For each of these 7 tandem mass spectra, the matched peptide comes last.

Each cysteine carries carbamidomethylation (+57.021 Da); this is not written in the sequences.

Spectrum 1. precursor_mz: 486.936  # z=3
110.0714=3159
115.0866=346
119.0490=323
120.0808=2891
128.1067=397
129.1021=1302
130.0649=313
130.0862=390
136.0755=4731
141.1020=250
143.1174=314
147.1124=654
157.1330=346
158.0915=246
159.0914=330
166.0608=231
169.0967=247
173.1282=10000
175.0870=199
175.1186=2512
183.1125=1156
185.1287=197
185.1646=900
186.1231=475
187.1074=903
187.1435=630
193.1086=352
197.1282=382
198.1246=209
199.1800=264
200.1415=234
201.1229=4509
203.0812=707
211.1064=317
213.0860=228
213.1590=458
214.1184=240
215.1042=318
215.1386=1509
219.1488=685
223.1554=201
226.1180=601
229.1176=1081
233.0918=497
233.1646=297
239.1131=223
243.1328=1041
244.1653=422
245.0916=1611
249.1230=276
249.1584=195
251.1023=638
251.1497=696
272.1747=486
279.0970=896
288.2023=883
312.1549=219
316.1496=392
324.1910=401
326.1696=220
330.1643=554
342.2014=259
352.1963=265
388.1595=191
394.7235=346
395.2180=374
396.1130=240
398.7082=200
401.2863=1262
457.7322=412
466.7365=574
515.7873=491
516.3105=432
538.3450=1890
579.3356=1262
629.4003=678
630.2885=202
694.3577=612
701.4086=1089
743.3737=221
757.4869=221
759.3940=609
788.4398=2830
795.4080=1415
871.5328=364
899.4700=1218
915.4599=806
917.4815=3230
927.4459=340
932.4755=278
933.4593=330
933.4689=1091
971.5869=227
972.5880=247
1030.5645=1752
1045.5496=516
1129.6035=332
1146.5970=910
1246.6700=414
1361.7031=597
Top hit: SLEVLESYHLLR
Reliability: secure, 99%
Close rivals: nothing close
Chemical formula: C66H107N17O20
Monoisotopic mass: 1457.7878 Da
Matched intensity: 60%
Assigned peaks: 175.1186 y1 | 288.2023 y2 | 401.2863 y3 | 538.3450 y4 | 701.4086 y5 | 788.4398 y6 | 394.7235 y6++ | 917.4815 y7 | 1030.5645 y8 | 515.7873 y8++ | 201.1229 b2 | 330.1643 b3 | 158.0915 y1-NH3 | 899.4700 y7-H2O | 183.1125 b2-H2O | 312.1549 b3-H2O | 173.1282 a2 | 185.1646 int. VL-CO | 211.1064 int. EV-H2O | 213.1590 int. VL | 215.1386 int. LE-CO | 223.1554 int. HL-CO | 229.1176 int. EV | 233.0918 int. SY-H2O | 243.1328 int. LE | 251.1023 int. SY | 251.1497 int. HL | 324.1910 int. LEV-H2O | 342.2014 int. LEV | 388.1595 int. SYH | 110.0714 immonium H | 136.0755 immonium Y

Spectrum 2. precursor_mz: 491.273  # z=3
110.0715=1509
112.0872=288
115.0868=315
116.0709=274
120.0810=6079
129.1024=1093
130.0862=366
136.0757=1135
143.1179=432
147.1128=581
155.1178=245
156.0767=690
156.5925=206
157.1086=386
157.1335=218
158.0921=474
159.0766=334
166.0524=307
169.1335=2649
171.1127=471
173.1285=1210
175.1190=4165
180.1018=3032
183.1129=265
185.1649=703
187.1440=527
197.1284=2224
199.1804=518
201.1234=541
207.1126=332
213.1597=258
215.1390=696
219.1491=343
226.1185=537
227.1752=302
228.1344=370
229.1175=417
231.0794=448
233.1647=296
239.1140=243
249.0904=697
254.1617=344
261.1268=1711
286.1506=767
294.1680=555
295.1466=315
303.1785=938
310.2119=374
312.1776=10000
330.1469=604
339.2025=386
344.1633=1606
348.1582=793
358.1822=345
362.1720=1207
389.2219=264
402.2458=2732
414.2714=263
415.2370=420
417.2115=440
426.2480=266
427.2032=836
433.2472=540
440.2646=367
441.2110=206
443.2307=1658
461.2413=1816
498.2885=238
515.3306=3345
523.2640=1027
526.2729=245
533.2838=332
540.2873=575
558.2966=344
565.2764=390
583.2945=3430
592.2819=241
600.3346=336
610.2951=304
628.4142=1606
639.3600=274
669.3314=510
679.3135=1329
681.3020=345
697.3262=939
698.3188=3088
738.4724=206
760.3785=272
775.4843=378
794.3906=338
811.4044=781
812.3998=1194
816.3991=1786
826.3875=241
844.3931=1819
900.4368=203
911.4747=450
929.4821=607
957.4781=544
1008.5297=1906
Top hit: RPPGDSSFLLVQR
Reliability: secure, 99%
Close rivals: nothing close
Chemical formula: C65H106N20O19
Monoisotopic mass: 1470.7943 Da
Matched intensity: 32%
Assigned peaks: 175.1190 y1 | 303.1785 y2 | 402.2458 y3 | 515.3306 y4 | 628.4142 y5 | 775.4843 y6 | 254.1617 b2 | 523.2640 b5 | 610.2951 b6 | 697.3262 b7 | 844.3931 b8 | 957.4781 b9 | 157.1086 y1-H2O | 158.0921 y1-NH3 | 286.1506 y2-NH3 | 592.2819 b6-H2O | 679.3135 b7-H2O | 826.3875 b8-H2O | 669.3314 a7 | 816.3991 a8 | 929.4821 a9 | 112.0872 immonium R-NH3 | 120.0810 immonium F

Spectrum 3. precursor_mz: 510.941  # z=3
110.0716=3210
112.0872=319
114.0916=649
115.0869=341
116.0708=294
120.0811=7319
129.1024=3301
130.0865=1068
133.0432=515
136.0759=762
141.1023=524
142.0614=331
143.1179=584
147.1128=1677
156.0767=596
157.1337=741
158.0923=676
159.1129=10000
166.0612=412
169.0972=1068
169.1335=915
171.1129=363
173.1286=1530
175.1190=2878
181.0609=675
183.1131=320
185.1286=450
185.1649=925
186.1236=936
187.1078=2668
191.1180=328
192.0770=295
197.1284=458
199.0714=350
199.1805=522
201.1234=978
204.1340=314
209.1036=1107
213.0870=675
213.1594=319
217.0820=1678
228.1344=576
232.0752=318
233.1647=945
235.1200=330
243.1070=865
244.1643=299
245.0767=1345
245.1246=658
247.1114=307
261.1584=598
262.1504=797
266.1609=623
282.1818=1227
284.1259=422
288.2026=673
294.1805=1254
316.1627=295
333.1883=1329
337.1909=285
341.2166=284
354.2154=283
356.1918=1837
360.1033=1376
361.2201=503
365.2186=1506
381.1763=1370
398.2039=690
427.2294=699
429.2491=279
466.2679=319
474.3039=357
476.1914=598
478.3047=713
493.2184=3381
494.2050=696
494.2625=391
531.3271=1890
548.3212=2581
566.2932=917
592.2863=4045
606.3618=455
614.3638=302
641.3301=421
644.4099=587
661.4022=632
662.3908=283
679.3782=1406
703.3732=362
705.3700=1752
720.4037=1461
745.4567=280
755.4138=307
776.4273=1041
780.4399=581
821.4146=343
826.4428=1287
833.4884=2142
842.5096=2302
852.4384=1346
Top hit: GKPDPAIFLVCASR
Reliability: secure, 99%
Close rivals: nothing close
Chemical formula: C68H111N19O19S
Monoisotopic mass: 1529.8024 Da
Matched intensity: 34%
Assigned peaks: 175.1190 y1 | 262.1504 y2 | 333.1883 y3 | 493.2184 y4 | 247.1114 y4++ | 592.2863 y5 | 705.3700 y6 | 852.4384 y7 | 186.1236 b2 | 398.2039 b4 | 566.2932 b6 | 679.3782 b7 | 826.4428 b8 | 158.0923 y1-NH3 | 245.1246 y2-NH3 | 316.1627 y3-NH3 | 476.1914 y4-NH3 | 169.0972 b2-NH3 | 381.1763 b4-NH3 | 282.1818 int. PAI | 284.1259 int. DPA | 429.2491 int. PAIF | 494.2625 int. PDPAI | 641.3301 int. PDPAIF | 112.0872 immonium R-NH3 | 120.0811 immonium F | 133.0432 immonium C(cam)

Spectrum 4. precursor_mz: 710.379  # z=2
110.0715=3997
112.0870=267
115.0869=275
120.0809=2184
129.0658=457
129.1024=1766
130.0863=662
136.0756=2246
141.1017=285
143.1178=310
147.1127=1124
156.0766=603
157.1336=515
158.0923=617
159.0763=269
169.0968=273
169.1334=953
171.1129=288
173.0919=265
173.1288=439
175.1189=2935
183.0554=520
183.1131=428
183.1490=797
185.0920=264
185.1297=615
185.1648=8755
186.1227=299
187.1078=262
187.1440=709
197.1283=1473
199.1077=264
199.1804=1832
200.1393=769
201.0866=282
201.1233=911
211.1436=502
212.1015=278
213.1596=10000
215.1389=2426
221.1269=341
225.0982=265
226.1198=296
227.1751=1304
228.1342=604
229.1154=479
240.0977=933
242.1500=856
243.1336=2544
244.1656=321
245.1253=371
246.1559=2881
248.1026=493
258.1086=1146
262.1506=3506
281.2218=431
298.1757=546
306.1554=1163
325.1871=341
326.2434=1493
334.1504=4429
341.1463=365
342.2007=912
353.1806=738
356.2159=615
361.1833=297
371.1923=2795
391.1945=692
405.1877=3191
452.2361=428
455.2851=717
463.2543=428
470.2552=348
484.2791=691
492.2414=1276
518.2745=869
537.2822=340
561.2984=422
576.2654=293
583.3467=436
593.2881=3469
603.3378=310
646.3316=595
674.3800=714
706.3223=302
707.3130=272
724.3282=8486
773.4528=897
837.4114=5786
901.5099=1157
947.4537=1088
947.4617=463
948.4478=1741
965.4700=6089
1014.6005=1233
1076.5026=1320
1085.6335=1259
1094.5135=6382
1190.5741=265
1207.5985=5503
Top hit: VLLEQIMTTESR
Reliability: secure, 99%
Close rivals: nothing close
Chemical formula: C60H106N16O21S
Monoisotopic mass: 1418.7439 Da
Matched intensity: 62%
Assigned peaks: 175.1189 y1 | 262.1506 y2 | 391.1945 y3 | 492.2414 y4 | 593.2881 y5 | 724.3282 y6 | 837.4114 y7 | 965.4700 y8 | 1094.5135 y9 | 1207.5985 y10 | 213.1596 b2 | 326.2434 b3 | 455.2851 b4 | 583.3467 b5 | 158.0923 y1-NH3 | 245.1253 y2-NH3 | 576.2654 y5-NH3 | 706.3223 y6-H2O | 947.4617 y8-H2O | 948.4478 y8-NH3 | 1076.5026 y9-H2O | 1190.5741 y10-NH3 | 185.1648 a2 | 199.1804 int. LL-CO | 215.1389 int. LE-CO | 227.1751 int. LL | 240.0977 int. EQ-H2O | 242.1500 int. QI | 243.1336 int. LE | 258.1086 int. EQ | 353.1806 int. LEQ-H2O | 356.2159 int. LLE | 371.1923 int. LEQ | 484.2791 int. LLEQ | 112.0870 immonium R-NH3

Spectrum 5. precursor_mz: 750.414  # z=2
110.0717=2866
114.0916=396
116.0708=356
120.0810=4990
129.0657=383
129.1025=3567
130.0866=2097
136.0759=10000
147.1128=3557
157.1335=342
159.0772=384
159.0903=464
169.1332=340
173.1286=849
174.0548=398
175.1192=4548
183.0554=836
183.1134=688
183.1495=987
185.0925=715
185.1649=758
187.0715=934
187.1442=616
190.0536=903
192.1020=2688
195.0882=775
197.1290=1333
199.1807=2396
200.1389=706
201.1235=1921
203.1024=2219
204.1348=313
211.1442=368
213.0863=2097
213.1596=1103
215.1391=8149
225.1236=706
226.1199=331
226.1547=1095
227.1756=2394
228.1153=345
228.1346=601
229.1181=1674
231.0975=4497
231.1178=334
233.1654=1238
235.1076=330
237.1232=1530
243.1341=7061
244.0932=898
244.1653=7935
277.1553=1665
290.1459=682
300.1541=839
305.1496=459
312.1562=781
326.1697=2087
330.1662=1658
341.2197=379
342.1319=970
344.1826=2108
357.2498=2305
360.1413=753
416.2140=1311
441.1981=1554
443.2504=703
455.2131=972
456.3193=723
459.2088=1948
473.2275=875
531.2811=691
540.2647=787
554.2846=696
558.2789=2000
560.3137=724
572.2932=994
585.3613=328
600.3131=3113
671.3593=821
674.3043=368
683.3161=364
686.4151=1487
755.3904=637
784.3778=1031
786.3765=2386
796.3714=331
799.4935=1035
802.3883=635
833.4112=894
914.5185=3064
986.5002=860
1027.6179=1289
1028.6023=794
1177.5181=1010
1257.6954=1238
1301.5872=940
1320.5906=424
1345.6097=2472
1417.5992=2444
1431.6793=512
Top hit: IETEIDLTEVLPK
Reliability: secure, 99%
Close rivals: nothing close
Chemical formula: C67H114N14O24
Monoisotopic mass: 1498.8130 Da
Matched intensity: 37%
Assigned peaks: 147.1128 y1 | 244.1653 y2 | 357.2498 y3 | 456.3193 y4 | 585.3613 y5 | 686.4151 y6 | 799.4935 y7 | 914.5185 y8 | 1257.6954 y11 | 243.1341 b2 | 344.1826 b3 | 473.2275 b4 | 129.1025 y1-H2O | 130.0866 y1-NH3 | 226.1547 y2-H2O | 225.1236 b2-H2O | 326.1697 b3-H2O | 455.2131 b4-H2O | 215.1391 a2 | 312.1562 int. DLT-H2O | 330.1662 int. DLT | 342.1319 int. ETE-H2O | 360.1413 int. ETE | 443.2504 int. IDLT | 459.2088 int. TEID

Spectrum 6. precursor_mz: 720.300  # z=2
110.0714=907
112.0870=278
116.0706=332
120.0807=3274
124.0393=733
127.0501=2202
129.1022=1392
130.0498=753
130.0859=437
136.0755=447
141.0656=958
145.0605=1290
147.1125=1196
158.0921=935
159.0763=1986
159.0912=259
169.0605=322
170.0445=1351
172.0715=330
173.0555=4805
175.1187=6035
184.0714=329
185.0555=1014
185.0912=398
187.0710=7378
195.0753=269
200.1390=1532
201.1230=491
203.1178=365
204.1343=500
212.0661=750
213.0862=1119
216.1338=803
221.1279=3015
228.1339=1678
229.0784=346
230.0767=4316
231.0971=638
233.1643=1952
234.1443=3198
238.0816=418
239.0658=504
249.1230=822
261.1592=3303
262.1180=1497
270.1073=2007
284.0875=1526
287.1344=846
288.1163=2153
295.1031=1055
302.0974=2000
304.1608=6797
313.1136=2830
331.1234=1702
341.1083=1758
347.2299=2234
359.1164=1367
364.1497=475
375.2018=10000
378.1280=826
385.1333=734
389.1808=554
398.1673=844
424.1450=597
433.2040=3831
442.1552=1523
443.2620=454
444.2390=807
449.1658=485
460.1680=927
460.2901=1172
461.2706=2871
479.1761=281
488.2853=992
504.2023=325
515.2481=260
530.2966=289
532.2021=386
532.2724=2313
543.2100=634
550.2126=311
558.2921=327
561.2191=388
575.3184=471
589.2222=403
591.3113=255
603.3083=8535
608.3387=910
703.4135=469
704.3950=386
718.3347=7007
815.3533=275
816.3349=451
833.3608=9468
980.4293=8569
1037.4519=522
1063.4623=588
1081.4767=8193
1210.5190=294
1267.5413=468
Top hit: GDGETFDDAVEER
Reliability: secure, 99%
Close rivals: nothing close
Chemical formula: C58H86N16O27
Monoisotopic mass: 1438.5848 Da
Matched intensity: 65%
From protein: Chromatin assembly factor 1 p55 subunit (LOC118271626, A0A9R0D7M6)
Organism: Spodoptera frugiperda
Assigned peaks: 175.1187 y1 | 304.1608 y2 | 433.2040 y3 | 532.2724 y4 | 603.3083 y5 | 718.3347 y6 | 833.3608 y7 | 980.4293 y8 | 1081.4767 y9 | 1210.5190 y10 | 1267.5413 y11 | 173.0555 b2 | 230.0767 b3 | 359.1164 b4 | 460.1680 b5 | 158.0921 y1-NH3 | 287.1344 y2-NH3 | 515.2481 y4-NH3 | 815.3533 y7-H2O | 816.3349 y7-NH3 | 1063.4623 y9-H2O | 212.0661 b3-H2O | 341.1083 b4-H2O | 442.1552 b5-H2O | 589.2222 b6-H2O | 145.0605 a2 | 331.1234 a4 | 159.0763 int. GE-CO | 169.0605 int. GE-H2O | 187.0710 int. GE | 213.0862 int. ET-H2O | 221.1279 int. TF-CO | 231.0971 int. ET | 249.1230 int. TF | 270.1073 int. GET-H2O | 284.0875 int. DGE-H2O | 288.1163 int. GET | 302.0974 int. DGE | 364.1497 int. TFD | 378.1280 int. FDD | 449.1658 int. FDDA | 479.1761 int. TFDD | 112.0870 immonium R-NH3 | 120.0807 immonium F

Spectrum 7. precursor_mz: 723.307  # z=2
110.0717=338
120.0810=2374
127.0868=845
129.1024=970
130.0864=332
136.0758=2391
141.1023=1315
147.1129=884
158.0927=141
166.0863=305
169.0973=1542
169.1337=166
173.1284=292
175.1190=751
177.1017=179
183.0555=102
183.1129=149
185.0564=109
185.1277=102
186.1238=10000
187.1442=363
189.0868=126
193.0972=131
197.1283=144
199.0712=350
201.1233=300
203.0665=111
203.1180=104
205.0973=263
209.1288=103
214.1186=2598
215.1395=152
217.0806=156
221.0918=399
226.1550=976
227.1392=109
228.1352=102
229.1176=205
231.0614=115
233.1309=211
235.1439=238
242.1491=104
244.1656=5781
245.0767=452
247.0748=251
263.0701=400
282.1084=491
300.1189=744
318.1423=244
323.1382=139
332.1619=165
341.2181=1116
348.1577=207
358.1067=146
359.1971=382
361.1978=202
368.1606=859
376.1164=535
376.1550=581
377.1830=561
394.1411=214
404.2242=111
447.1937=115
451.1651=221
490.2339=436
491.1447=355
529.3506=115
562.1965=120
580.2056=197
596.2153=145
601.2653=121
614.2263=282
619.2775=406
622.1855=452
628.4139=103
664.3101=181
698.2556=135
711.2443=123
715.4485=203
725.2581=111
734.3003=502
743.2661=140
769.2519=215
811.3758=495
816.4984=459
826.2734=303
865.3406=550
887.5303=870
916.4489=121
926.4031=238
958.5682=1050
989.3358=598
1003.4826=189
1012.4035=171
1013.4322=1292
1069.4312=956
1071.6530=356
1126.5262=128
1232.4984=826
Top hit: NVYGFMDEMDPK
Reliability: secure, 99%
Close rivals: nothing close
Chemical formula: C63H92N14O21S2
Monoisotopic mass: 1444.6003 Da
Matched intensity: 62%
From protein: Reticulocalbin-3 (LOC118263435, A0A2H1WQL7)
Organism: Spodoptera frugiperda
Assigned peaks: 147.1129 y1 | 244.1656 y2 | 359.1971 y3 | 490.2339 y4 | 619.2775 y5 | 734.3003 y6 | 865.3406 y7 | 1012.4035 y8 | 1069.4312 y9 | 1232.4984 y10 | 214.1186 b2 | 377.1830 b3 | 129.1024 y1-H2O | 130.0864 y1-NH3 | 226.1550 y2-H2O | 227.1392 y2-NH3 | 601.2653 y5-H2O | 186.1238 a2 | 177.1017 int. GF-CO | 193.0972 int. YG-CO | 205.0973 int. GF | 217.0806 int. DE-CO | 221.0918 int. YG | 245.0767 int. DE | 247.0748 int. MD | 358.1067 int. MDE-H2O | 368.1606 int. YGF | 376.1164 int. MDE | 394.1411 int. FMD | 451.1651 int. GFMD | 491.1447 int. DEMD | 120.0810 immonium F | 136.0758 immonium Y

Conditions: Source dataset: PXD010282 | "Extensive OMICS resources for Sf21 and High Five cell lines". Organisms in this study: Spodoptera frugiperda and Trichoplusia ni. Digested with trypsin. Charge deconvolution was applied to those fragments whose charge was readable.